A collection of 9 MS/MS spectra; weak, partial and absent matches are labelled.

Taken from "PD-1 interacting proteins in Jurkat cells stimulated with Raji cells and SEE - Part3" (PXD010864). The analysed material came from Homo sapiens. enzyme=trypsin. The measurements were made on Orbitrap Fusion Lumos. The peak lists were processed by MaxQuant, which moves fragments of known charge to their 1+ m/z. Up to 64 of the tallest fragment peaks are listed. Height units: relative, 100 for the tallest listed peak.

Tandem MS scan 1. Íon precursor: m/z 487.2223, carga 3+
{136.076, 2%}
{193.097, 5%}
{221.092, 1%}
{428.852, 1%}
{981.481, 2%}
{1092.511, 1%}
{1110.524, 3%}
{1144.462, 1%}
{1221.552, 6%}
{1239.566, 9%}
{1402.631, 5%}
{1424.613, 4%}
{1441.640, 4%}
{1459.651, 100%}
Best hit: GYEEWLLNEIR, carrying a calcium ion in place of two protons (+37.947 Da) at an undetermined site, 0.40
Marked peaks:
{136.076, 2%} [imm(Y)]
{193.097, 5%} [a2]
{221.092, 1%} [b2]
{428.852, 1%} [unknown]
{981.481, 2%} [unknown]
{1092.511, 1%} [y8-18]
{1110.524, 3%} [y8]
{1144.462, 1%} [unknown]
{1221.552, 6%} [y9-18]
{1239.566, 9%} [y9]
{1402.631, 5%} [y10]
{1424.613, 4%} [unknown]
{1441.640, 4%} [unknown]
{1459.651, 100%} [p]

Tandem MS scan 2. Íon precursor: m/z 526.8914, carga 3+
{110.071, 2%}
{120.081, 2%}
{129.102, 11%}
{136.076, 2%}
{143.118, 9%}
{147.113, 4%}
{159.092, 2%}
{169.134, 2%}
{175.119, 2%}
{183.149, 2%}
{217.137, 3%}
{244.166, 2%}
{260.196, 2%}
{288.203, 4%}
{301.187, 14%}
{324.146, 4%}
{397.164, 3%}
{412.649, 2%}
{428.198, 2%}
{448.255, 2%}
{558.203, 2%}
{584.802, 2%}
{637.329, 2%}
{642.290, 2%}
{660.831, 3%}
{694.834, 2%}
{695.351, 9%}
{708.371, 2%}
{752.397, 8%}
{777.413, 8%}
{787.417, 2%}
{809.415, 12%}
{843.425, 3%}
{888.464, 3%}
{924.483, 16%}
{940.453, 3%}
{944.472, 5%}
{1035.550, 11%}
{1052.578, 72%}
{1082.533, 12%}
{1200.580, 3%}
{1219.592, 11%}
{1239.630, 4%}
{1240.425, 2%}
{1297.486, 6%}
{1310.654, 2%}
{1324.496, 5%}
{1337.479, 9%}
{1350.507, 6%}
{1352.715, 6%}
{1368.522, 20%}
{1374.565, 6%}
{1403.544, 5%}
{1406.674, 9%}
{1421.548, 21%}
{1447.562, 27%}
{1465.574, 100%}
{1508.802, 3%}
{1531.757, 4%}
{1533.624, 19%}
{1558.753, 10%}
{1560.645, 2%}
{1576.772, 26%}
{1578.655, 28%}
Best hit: not identified

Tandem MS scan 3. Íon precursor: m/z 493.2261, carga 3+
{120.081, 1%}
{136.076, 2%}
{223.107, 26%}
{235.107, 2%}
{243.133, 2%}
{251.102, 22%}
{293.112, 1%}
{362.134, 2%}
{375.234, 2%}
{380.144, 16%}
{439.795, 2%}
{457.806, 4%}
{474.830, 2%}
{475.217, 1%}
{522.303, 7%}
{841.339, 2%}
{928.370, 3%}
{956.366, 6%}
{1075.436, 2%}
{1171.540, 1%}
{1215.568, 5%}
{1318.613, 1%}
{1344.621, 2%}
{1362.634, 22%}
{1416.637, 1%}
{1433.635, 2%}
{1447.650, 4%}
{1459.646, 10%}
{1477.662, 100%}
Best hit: DFTVASPAEFVTR with a calcium ion in place of two protons (+37.947 Da); the site is not settled, 0.40
Marked peaks:
{120.081, 1%} [imm(F)]
{136.076, 2%} [unknown]
{223.107, 26%} [unknown]
{235.107, 2%} [a2]
{243.133, 2%} [unknown]
{251.102, 22%} [unknown]
{293.112, 1%} [unknown]
{362.134, 2%} [unknown]
{375.234, 2%} [y3]
{380.144, 16%} [unknown]
{439.795, 2%} [unknown]
{457.806, 4%} [unknown]
{474.830, 2%} [unknown]
{475.217, 1%} [unknown]
{522.303, 7%} [y4]
{841.339, 2%} [unknown]
{928.370, 3%} [a9]
{956.366, 6%} [b9]
{1075.436, 2%} [unknown]
{1171.540, 1%} [unknown]
{1215.568, 5%} [y11]
{1318.613, 1%} [unknown]
{1344.621, 2%} [y12-18]
{1362.634, 22%} [y12]
{1416.637, 1%} [unknown]
{1433.635, 2%} [unknown]
{1447.650, 4%} [unknown]
{1459.646, 10%} [unknown]
{1477.662, 100%} [p]

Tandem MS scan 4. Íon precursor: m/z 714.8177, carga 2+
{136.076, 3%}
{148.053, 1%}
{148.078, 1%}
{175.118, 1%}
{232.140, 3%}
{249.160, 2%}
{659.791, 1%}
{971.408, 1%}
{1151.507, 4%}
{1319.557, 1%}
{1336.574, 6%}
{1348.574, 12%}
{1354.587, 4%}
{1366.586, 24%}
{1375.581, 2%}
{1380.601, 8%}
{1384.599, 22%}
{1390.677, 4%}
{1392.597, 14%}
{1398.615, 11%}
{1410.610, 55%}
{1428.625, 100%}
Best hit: QSLEASLAETEGR with a calcium ion in place of two protons (+37.947 Da) (unlocalised), 0.40
Marked peaks:
{136.076, 3%} [unknown]
{148.053, 1%} [unknown]
{148.078, 1%} [unknown]
{175.118, 1%} [y1]
{232.140, 3%} [y2]
{249.160, 2%} [unknown]
{659.791, 1%} [unknown]
{971.408, 1%} [y9]
{1151.507, 4%} [unknown]
{1319.557, 1%} [unknown]
{1336.574, 6%} [unknown]
{1348.574, 12%} [unknown]
{1354.587, 4%} [unknown]
{1366.586, 24%} [unknown]
{1375.581, 2%} [unknown]
{1380.601, 8%} [unknown]
{1384.599, 22%} [unknown]
{1390.677, 4%} [unknown]
{1392.597, 14%} [unknown]
{1398.615, 11%} [unknown]
{1410.610, 55%} [unknown]
{1428.625, 100%} [p]

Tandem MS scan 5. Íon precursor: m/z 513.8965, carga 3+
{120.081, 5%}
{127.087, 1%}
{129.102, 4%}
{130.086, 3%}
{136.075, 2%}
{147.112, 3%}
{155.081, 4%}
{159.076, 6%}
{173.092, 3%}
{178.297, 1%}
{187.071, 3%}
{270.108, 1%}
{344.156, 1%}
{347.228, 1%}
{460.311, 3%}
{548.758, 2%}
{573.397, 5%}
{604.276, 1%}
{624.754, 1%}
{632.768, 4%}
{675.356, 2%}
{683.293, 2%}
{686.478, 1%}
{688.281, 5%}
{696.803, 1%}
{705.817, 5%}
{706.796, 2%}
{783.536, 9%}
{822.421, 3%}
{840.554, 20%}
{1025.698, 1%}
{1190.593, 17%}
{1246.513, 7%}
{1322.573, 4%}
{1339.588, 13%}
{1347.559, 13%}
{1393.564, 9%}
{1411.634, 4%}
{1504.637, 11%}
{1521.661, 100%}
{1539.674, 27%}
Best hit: EANELQQWINEK plus a calcium ion in place of two protons (+37.947 Da), site not determined, 0.30
Marked peaks:
{120.081, 5%} [unknown]
{127.087, 1%} [unknown]
{129.102, 4%} [y1-18]
{130.086, 3%} [y1-17]
{136.075, 2%} [unknown]
{147.112, 3%} [y1]
{155.081, 4%} [unknown]
{159.076, 6%} [unknown]
{173.092, 3%} [a2]
{178.297, 1%} [unknown]
{187.071, 3%} [unknown]
{270.108, 1%} [unknown]
{344.156, 1%} [unknown]
{347.228, 1%} [unknown]
{460.311, 3%} [unknown]
{548.758, 2%} [y8^2+]
{573.397, 5%} [unknown]
{604.276, 1%} [y9-18^2+]
{624.754, 1%} [unknown]
{632.768, 4%} [unknown]
{675.356, 2%} [unknown]
{683.293, 2%} [unknown]
{686.478, 1%} [unknown]
{688.281, 5%} [unknown]
{696.803, 1%} [unknown]
{705.817, 5%} [y11^2+]
{706.796, 2%} [unknown]
{783.536, 9%} [unknown]
{822.421, 3%} [unknown]
{840.554, 20%} [unknown]
{1025.698, 1%} [unknown]
{1190.593, 17%} [unknown]
{1246.513, 7%} [unknown]
{1322.573, 4%} [y10-17]
{1339.588, 13%} [y10]
{1347.559, 13%} [unknown]
{1393.564, 9%} [b11]
{1411.634, 4%} [unknown]
{1504.637, 11%} [unknown]
{1521.661, 100%} [unknown]
{1539.674, 27%} [p]

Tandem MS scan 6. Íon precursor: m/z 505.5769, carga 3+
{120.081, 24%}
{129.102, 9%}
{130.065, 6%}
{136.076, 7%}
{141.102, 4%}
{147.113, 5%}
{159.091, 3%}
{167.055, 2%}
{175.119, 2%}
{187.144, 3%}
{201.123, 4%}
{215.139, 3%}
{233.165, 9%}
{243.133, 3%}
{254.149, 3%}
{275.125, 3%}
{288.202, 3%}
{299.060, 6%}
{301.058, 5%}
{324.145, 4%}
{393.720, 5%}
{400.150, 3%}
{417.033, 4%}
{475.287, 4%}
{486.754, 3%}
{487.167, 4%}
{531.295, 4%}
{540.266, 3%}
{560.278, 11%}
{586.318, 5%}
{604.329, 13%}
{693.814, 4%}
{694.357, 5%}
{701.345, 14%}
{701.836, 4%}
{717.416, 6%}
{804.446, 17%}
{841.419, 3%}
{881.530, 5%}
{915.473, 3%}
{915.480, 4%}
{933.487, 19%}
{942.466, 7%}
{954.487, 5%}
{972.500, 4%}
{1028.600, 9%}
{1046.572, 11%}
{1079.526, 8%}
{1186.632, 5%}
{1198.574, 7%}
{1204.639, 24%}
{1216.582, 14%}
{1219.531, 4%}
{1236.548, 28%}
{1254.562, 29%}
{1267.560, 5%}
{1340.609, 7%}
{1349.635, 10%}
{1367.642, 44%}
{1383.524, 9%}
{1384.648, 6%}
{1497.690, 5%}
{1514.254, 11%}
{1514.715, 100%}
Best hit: not identified

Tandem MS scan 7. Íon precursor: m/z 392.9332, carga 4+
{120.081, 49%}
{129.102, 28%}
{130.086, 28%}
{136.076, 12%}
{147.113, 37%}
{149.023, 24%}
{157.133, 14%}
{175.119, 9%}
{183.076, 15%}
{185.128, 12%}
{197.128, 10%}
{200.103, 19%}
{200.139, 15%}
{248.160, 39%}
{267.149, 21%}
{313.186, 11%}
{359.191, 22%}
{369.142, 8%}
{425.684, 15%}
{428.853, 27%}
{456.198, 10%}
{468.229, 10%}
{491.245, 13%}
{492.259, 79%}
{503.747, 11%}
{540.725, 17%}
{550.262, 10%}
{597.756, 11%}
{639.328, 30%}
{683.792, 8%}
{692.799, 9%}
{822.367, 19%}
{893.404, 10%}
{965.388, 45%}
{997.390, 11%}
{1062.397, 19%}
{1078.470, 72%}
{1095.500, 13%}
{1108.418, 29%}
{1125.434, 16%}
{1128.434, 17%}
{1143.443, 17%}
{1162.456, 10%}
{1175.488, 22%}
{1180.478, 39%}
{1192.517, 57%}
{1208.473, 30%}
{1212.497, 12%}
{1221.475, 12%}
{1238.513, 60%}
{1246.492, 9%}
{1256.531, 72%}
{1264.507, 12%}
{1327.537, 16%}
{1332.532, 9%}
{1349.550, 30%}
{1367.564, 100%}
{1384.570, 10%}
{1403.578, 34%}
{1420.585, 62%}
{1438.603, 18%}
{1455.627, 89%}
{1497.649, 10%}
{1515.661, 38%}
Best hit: IAQLEEQLDNETK plus a calcium ion in place of two protons (+37.947 Da), site not determined, 0.90
Marked peaks:
{120.081, 49%} [unknown]
{129.102, 28%} [y1-18]
{130.086, 28%} [y1-17]
{136.076, 12%} [unknown]
{147.113, 37%} [y1]
{149.023, 24%} [unknown]
{157.133, 14%} [a2]
{175.119, 9%} [unknown]
{183.076, 15%} [unknown]
{185.128, 12%} [b2]
{197.128, 10%} [unknown]
{200.103, 19%} [internal AQ]
{200.139, 15%} [unknown]
{248.160, 39%} [y2]
{267.149, 21%} [unknown]
{313.186, 11%} [b3]
{359.191, 22%} [y3-18]
{369.142, 8%} [unknown]
{425.684, 15%} [unknown]
{428.853, 27%} [unknown]
{456.198, 10%} [unknown]
{468.229, 10%} [unknown]
{491.245, 13%} [y4]
{492.259, 79%} [unknown]
{503.747, 11%} [unknown]
{540.725, 17%} [unknown]
{550.262, 10%} [unknown]
{597.756, 11%} [unknown]
{639.328, 30%} [unknown]
{683.792, 8%} [y11-18^2+]
{692.799, 9%} [y11^2+]
{822.367, 19%} [unknown]
{893.404, 10%} [unknown]
{965.388, 45%} [unknown]
{997.390, 11%} [unknown]
{1062.397, 19%} [unknown]
{1078.470, 72%} [b9]
{1095.500, 13%} [unknown]
{1108.418, 29%} [unknown]
{1125.434, 16%} [y9-18]
{1128.434, 17%} [unknown]
{1143.443, 17%} [y9]
{1162.456, 10%} [unknown]
{1175.488, 22%} [b10-17]
{1180.478, 39%} [unknown]
{1192.517, 57%} [b10]
{1208.473, 30%} [unknown]
{1212.497, 12%} [unknown]
{1221.475, 12%} [unknown]
{1238.513, 60%} [y10-18]
{1246.492, 9%} [unknown]
{1256.531, 72%} [y10]
{1264.507, 12%} [unknown]
{1327.537, 16%} [unknown]
{1332.532, 9%} [unknown]
{1349.550, 30%} [unknown]
{1367.564, 100%} [y11-17]
{1384.570, 10%} [unknown]
{1403.578, 34%} [unknown]
{1420.585, 62%} [unknown]
{1438.603, 18%} [y12-17]
{1455.627, 89%} [y12]
{1497.649, 10%} [unknown]
{1515.661, 38%} [unknown]

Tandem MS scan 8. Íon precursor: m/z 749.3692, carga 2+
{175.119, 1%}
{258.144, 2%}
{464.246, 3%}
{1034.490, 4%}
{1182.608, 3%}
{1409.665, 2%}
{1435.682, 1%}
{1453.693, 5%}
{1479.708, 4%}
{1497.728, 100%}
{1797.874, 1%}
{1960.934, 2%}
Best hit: WELLQQVDTSTR plus a sodium ion in place of a proton (+21.982 Da), site not determined, 0.40
Marked peaks:
{175.119, 1%} [y1]
{258.144, 2%} [unknown]
{464.246, 3%} [y4]
{1034.490, 4%} [b8]
{1182.608, 3%} [y10]
{1409.665, 2%} [unknown]
{1435.682, 1%} [unknown]
{1453.693, 5%} [unknown]
{1479.708, 4%} [unknown]
{1497.728, 100%} [p]
{1797.874, 1%} [unknown]
{1960.934, 2%} [unknown]

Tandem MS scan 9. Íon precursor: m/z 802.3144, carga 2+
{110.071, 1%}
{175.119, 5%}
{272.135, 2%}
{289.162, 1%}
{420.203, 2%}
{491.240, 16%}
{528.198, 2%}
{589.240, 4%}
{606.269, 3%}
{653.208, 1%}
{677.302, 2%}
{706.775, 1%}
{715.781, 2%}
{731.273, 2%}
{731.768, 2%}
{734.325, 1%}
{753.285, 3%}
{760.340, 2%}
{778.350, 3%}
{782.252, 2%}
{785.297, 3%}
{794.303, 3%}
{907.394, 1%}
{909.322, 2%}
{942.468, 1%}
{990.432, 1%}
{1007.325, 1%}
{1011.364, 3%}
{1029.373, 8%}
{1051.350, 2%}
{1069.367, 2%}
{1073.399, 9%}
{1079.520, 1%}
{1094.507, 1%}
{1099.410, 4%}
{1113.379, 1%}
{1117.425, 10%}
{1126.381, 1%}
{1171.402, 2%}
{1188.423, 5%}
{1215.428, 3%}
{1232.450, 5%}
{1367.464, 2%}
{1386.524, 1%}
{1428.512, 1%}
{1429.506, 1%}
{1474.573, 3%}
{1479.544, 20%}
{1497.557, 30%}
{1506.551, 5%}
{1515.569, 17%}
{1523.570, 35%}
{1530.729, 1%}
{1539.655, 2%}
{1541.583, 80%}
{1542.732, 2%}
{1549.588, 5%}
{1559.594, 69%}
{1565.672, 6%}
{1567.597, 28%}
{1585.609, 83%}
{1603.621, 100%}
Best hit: ELEDATETADAMNR with a calcium ion in place of two protons (+37.947 Da); the site is not settled, 0.40
Marked peaks:
{110.071, 1%} [unknown]
{175.119, 5%} [y1]
{272.135, 2%} [y2-17]
{289.162, 1%} [y2]
{420.203, 2%} [y3]
{491.240, 16%} [y4]
{528.198, 2%} [unknown]
{589.240, 4%} [y5-17]
{606.269, 3%} [y5]
{653.208, 1%} [unknown]
{677.302, 2%} [y6]
{706.775, 1%} [unknown]
{715.781, 2%} [unknown]
{731.273, 2%} [unknown]
{731.768, 2%} [unknown]
{734.325, 1%} [unknown]
{753.285, 3%} [unknown]
{760.340, 2%} [y7-18]
{778.350, 3%} [y7]
{782.252, 2%} [unknown]
{785.297, 3%} [unknown]
{794.303, 3%} [unknown]
{907.394, 1%} [y8]
{909.322, 2%} [b8-18]
{942.468, 1%} [unknown]
{990.432, 1%} [y9-18]
{1007.325, 1%} [unknown]
{1011.364, 3%} [unknown]
{1029.373, 8%} [unknown]
{1051.350, 2%} [unknown]
{1069.367, 2%} [unknown]
{1073.399, 9%} [unknown]
{1079.520, 1%} [unknown]
{1094.507, 1%} [unknown]
{1099.410, 4%} [unknown]
{1113.379, 1%} [b10]
{1117.425, 10%} [unknown]
{1126.381, 1%} [unknown]
{1171.402, 2%} [unknown]
{1188.423, 5%} [unknown]
{1215.428, 3%} [y11-17]
{1232.450, 5%} [y11]
{1367.464, 2%} [unknown]
{1386.524, 1%} [unknown]
{1428.512, 1%} [unknown]
{1429.506, 1%} [b13]
{1474.573, 3%} [y13]
{1479.544, 20%} [unknown]
{1497.557, 30%} [unknown]
{1506.551, 5%} [unknown]
{1515.569, 17%} [unknown]
{1523.570, 35%} [unknown]
{1530.729, 1%} [unknown]
{1539.655, 2%} [unknown]
{1541.583, 80%} [unknown]
{1542.732, 2%} [unknown]
{1549.588, 5%} [unknown]
{1559.594, 69%} [unknown]
{1565.672, 6%} [unknown]
{1567.597, 28%} [unknown]
{1585.609, 83%} [unknown]
{1603.621, 100%} [p]